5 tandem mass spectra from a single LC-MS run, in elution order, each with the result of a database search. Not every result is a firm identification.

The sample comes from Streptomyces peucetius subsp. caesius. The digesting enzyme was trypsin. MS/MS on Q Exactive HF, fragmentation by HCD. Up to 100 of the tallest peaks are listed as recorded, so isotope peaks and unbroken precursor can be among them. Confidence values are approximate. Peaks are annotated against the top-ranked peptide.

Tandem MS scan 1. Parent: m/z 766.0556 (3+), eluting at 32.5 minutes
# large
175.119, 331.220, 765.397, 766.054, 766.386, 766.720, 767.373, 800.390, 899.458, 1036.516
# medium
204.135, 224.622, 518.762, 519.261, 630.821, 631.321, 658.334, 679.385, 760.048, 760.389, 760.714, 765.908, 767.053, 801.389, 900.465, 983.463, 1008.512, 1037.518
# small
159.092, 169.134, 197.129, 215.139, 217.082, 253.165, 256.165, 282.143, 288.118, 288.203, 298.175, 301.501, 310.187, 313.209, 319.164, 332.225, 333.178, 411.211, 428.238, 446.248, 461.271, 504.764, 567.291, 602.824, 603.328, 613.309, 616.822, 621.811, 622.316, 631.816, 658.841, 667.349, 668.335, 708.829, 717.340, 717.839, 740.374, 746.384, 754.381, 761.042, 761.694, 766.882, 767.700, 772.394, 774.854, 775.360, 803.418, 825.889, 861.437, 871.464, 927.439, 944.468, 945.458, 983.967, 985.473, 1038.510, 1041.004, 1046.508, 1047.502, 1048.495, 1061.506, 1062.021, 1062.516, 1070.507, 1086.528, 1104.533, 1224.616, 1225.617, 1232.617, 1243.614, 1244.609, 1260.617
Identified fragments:
175.12: y1
331.22: y2
446.25: y3
630.82: y11(2+)
985.47: y18(2+)
800.39: b7
899.46: b8
1036.52: b9
518.76: b9(2+)
567.29: b10(2+)
616.82: b11(2+)
667.35: b12(2+)
983.46: b18(2+)
313.21: y2-H2O
428.24: y3-H2O
945.46: y8-H2O
1046.51: y9-H2O
1243.61: y11-NH3
621.81: y11-H2O(2+)
740.37: y13-NH3(2+)
310.19: b2-NH3
772.39: a7
871.46: a8
760.05: precursor-H2O(3+)
766.05: precursor(3+)
169.13: int. PV-CO
197.13: int. PV
215.14: int. TL
217.08: int. ES
298.18: int. PVT
332.23: y2 iso1
519.26: b9(2+) iso1
631.32: y11(2+) iso1
760.39: precursor-H2O(3+) iso1
766.39: precursor(3+) iso1
766.72: precursor(3+) iso2
767.05: precursor(3+) iso3
801.39: b7 iso1
900.47: b8 iso1
983.97: b18(2+) iso1
1037.52: b9 iso1
1244.61: y11-NH3 iso1
Best hit: (cam)-LRESGAEVHPVTLTGMDDRR
ID confidence: 65%

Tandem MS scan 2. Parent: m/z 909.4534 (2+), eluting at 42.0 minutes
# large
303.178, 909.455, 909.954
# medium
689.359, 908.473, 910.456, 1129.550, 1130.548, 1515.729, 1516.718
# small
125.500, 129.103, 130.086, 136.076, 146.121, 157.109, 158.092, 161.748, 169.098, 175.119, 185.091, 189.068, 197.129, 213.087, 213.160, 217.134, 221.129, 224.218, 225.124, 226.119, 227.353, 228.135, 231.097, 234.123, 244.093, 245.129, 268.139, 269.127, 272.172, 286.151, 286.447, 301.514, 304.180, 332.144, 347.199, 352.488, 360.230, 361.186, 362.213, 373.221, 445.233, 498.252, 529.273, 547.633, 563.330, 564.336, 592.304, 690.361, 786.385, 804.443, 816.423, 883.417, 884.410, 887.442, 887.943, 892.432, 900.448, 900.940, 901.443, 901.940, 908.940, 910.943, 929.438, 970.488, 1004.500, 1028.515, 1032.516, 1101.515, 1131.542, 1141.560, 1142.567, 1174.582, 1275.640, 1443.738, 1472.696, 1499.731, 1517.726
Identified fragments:
175.12: y1
303.18: y2
689.36: y6
901.44: y8
189.07: b2
816.42: b7
1129.55: b10
1515.73: b14
157.11: y1-H2O
158.09: y1-NH3
286.15: y2-NH3
884.41: y8-NH3
1141.56: y10-NH3
1499.73: y13-NH3
900.45: precursor-H2O(2+)
909.46: precursor(2+)
185.09: int. PN(deam)-CO
213.09: int. PN(deam)
217.13: int. PF-CO
244.09: int. DQ
245.13: int. PF
304.18: y2 iso1
690.36: y6 iso1
909.95: precursor(2+) iso1
910.46: precursor(2+) iso2
1130.55: b10 iso1
1131.54: b10 iso2
1142.57: y10-NH3 iso1
Best hit: MGLPFNRTPN(deam)GTIDQR
ID confidence: 90%
Explained intensity: 73%

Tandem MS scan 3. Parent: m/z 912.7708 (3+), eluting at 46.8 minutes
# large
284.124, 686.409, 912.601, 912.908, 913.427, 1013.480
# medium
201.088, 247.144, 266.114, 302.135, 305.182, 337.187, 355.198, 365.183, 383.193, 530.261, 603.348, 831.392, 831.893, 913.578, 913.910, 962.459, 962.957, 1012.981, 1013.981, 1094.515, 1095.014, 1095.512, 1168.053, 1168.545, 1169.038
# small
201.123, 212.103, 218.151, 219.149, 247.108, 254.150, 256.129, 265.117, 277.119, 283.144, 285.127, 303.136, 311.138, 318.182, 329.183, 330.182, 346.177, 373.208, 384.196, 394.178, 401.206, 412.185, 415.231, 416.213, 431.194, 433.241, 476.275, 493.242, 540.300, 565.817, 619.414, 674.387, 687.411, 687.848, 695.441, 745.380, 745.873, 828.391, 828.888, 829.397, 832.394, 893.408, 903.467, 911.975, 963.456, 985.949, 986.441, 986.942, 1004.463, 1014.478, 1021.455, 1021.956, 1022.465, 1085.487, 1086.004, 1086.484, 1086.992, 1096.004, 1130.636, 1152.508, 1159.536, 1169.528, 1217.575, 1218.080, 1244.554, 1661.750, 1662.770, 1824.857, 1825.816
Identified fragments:
218.15: y2
305.18: y3
433.24: y4
603.35: y6
674.39: y7
373.21: y8(2+)
1130.64: y12
565.82: y12(2+)
687.85: y14(2+)
745.38: y15(2+)
1661.75: y17
831.39: y17(2+)
1824.86: y18
962.46: y19(2+)
1012.98: y20(2+)
1094.52: y21(2+)
1168.05: y22(2+)
1217.58: y23(2+)
201.09: b2
302.14: b3
401.21: b4
201.12: y2-NH3
415.23: y4-H2O
416.21: y4-NH3
329.18: y7-NH3(2+)
1004.46: y20-NH3(2+)
1085.49: y21-H2O(2+)
1086.00: y21-NH3(2+)
284.12: b3-H2O
383.19: b4-H2O
530.26: b5-H2O
1086.48: b21-H2O(2+)
219.15: int. VF-CO
247.11: int. YT-H2O
247.14: int. VF
265.12: int. YT
283.14: int. FY-CO
311.14: int. FY
394.18: int. FYT-H2O
412.19: int. FYT
285.13: b3-H2O iso1
303.14: b3 iso1
384.20: b4-H2O iso1
831.89: y17(2+) iso1
832.39: y17(2+) iso2
962.96: y19(2+) iso1
963.46: y19(2+) iso2
1013.48: y20(2+) iso1
1013.98: y20(2+) iso2
1014.48: y20(2+) iso3
1086.99: b21-H2O(2+) iso1
1095.01: y21(2+) iso1
1095.51: y21(2+) iso2
1096.00: y21(2+) iso3
1168.55: y22(2+) iso1
1169.04: y22(2+) iso2
1218.08: y23(2+) iso1
Best hit: EATVFYTVYGDDEDRASAAAGLQSAK via the M+1 peak
ID confidence: 99%
Explained intensity: 57%

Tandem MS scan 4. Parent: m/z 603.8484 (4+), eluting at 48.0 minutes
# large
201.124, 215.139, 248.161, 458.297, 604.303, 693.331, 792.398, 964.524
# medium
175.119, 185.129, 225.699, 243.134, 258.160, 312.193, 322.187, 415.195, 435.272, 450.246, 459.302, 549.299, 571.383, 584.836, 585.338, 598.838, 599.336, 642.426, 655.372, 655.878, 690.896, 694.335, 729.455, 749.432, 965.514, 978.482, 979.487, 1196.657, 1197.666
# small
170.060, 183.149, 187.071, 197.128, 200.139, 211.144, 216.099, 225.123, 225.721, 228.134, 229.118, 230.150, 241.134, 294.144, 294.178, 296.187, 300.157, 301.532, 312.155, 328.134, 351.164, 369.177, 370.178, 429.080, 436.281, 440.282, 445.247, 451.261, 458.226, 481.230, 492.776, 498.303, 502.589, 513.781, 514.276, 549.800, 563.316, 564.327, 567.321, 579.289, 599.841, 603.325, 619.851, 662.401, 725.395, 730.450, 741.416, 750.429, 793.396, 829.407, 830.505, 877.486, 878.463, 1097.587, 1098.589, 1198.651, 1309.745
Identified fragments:
248.16: y2
458.30: y4
571.38: y5
642.43: y6
729.46: y7
830.51: y8
185.13: b2
300.16: b3
513.78: b9(2+)
1097.59: b10
549.30: b10(2+)
1196.66: b11
598.84: b11(2+)
1309.75: b12
655.37: b12(2+)
690.90: b13(2+)
230.15: y2-H2O
440.28: y4-H2O
1198.65: y12-NH3
877.49: y17-H2O(2+)
312.19: b6-NH3(2+)
725.40: b14-H2O(2+)
459.30: y4 iso1
549.80: b10(2+) iso1
599.34: b11(2+) iso1
599.84: b11(2+) iso2
655.88: b12(2+) iso1
1098.59: b10 iso1
1197.67: b11 iso1
Best hit: ALDKLVRDDAVLASNTSAIPITK via the M+1 peak
ID confidence: 98%
Explained intensity: 39%; Protein match: 3-hydroxyacyl-CoA dehydrogenase family protein (OGH68_25120, A0ABY6IE16)

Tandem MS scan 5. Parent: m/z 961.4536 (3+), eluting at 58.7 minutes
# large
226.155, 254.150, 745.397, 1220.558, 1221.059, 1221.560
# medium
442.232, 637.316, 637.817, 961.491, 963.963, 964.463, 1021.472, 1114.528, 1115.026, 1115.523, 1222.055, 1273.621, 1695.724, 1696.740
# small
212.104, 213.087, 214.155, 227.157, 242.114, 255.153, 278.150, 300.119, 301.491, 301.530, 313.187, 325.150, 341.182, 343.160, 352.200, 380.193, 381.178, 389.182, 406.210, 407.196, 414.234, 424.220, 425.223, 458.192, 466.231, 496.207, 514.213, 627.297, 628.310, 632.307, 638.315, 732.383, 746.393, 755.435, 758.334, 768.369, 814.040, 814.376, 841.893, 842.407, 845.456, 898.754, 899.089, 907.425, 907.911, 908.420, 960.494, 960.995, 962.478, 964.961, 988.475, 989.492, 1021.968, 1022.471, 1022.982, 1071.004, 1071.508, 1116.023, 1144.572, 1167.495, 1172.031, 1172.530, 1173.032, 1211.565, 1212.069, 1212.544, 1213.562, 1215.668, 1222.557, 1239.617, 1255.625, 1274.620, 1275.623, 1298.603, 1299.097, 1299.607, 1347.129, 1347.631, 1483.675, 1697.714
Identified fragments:
632.31: y6
745.40: y7
466.23: y9(2+)
988.48: y10
1144.57: y11
1273.62: y12
637.32: y12(2+)
768.37: y14(2+)
841.89: y15(2+)
907.43: y16(2+)
963.96: y17(2+)
1021.47: y18(2+)
1071.00: y19(2+)
1114.53: y20(2+)
1172.03: y21(2+)
1220.56: y22(2+)
1298.60: y24(2+)
1347.13: y25(2+)
343.16: b4
442.23: b5
842.41: y8-H2O
1255.63: y12-H2O
628.31: y12-H2O(2+)
1211.57: y22-H2O(2+)
325.15: b4-H2O
424.22: b5-H2O
414.23: a5
213.09: int. PD
242.11: int. SPG
254.15: int. PGV
300.12: int. PDS
341.18: int. SPGV
514.21: int. PDSVD
627.30: int. PDSVDI
255.15: int. PGV iso1
425.22: b5-H2O iso1
637.82: y12(2+) iso1
638.32: y12(2+) iso2
746.39: y7 iso1
964.46: y17(2+) iso1
964.96: y17(2+) iso2
1021.97: y18(2+) iso1
1022.47: y18(2+) iso2
1071.51: y19(2+) iso1
1115.03: y20(2+) iso1
1115.52: y20(2+) iso2
1116.02: y20(2+) iso3
1172.53: y21(2+) iso1
1173.03: y21(2+) iso2
1212.07: y22-H2O(2+) iso1
1221.06: y22(2+) iso1
1221.56: y22(2+) iso2
1222.06: y22(2+) iso3
1274.62: y12 iso1
1275.62: y12 iso2
1299.10: y24(2+) iso1
1299.61: y24(2+) iso2
1347.63: y25(2+) iso1
Best hit: TSPGVPDSVDIMFFDERGADLSQGGQR via the M+1 peak
ID confidence: 99%
Explained intensity: 78%